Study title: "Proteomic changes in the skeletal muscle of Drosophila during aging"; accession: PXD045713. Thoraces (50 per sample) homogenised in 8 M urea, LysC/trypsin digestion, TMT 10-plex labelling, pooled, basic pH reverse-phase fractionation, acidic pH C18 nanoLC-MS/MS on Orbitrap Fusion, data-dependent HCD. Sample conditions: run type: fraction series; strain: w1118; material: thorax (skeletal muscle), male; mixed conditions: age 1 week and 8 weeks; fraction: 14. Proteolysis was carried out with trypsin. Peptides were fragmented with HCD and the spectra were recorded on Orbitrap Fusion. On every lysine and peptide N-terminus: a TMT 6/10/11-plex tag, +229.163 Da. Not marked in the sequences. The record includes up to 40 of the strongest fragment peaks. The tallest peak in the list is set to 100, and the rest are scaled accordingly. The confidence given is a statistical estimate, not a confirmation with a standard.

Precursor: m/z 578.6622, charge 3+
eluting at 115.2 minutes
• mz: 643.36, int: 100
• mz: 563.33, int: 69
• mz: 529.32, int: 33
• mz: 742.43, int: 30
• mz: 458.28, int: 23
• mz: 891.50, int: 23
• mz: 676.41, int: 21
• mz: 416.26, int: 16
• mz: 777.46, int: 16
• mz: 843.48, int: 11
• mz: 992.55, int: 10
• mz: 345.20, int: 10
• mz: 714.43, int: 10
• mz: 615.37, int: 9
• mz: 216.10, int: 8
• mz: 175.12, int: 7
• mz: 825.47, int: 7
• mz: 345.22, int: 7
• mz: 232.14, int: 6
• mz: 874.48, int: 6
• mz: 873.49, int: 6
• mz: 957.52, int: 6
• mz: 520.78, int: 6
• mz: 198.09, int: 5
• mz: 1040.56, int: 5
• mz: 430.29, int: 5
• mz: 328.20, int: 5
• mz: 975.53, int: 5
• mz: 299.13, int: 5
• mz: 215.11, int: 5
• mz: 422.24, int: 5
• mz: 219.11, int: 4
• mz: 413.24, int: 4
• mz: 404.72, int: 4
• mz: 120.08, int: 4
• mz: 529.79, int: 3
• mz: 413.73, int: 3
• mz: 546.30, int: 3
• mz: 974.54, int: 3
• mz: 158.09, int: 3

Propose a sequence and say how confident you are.
DIANVTNTIFALGR - 99%

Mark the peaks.
643.36: b4, 563.33: y5, 529.32: b3, 742.43: b5, 458.28: b2, 891.50: y8, 676.41: y6, 416.26: y4, 777.46: y7, 843.48: b6, 992.55: y9, 345.20: b1, 714.43: a5, 615.37: a4, 216.10: int(TN), 175.12: y1, 825.47: b6-H2O, 345.22: y3, 232.14: y2, 874.48: y8-NH3, 873.49: y8-H2O, 957.52: b7, 198.09: int(TN-H2O), 1040.56: b8-H2O, 430.29: a2, 328.20: y3-NH3, 975.53: y9-NH3, 215.11: y2-NH3, 219.11: int(FA), 120.08: immonium F, 974.54: y9-H2O, 158.09: y1-NH3

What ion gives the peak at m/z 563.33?
At m/z 563.33: y5, corresponding to the last 5 residues (FALGR), charge 1+.

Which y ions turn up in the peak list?
y1, y2, y3, y4, y5, y6, y7, y8 and y9.